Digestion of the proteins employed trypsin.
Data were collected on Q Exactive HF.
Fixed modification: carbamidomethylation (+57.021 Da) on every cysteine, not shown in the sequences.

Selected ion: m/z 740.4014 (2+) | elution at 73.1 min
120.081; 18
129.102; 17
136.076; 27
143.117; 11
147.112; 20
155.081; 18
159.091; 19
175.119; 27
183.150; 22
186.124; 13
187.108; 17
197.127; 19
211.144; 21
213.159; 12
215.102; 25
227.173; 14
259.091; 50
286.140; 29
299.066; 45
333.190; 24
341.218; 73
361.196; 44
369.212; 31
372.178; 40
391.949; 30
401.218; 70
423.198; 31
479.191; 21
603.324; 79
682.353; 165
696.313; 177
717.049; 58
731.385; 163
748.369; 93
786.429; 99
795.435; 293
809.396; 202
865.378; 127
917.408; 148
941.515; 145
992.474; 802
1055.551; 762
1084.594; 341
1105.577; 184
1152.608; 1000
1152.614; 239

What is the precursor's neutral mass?
1478.788 Da, from (m/z − 1.00728) × 2.

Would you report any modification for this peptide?
No reportable modification.

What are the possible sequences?
* VDLPGGPLQIEWR, probability 99%

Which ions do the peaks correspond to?
1055.551,y9+
1152.614,y10+
682.353,y12-NH3++
731.385,y5+
941.515,y7+
603.324,y4+
361.196,y2+
175.119,y1+
215.102,b2+
159.091,imm. W
187.108,a2+

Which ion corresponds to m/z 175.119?
Peak m/z 175.119 -> y1+: the last residue (R), charge 1+.

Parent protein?
diaminopimelate epimerase (CHLRE_05g237400v5, A0A2K3DT07), residues 288 to 300.

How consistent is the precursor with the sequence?
Error +0.1 ppm vs. calculated m/z 740.4014.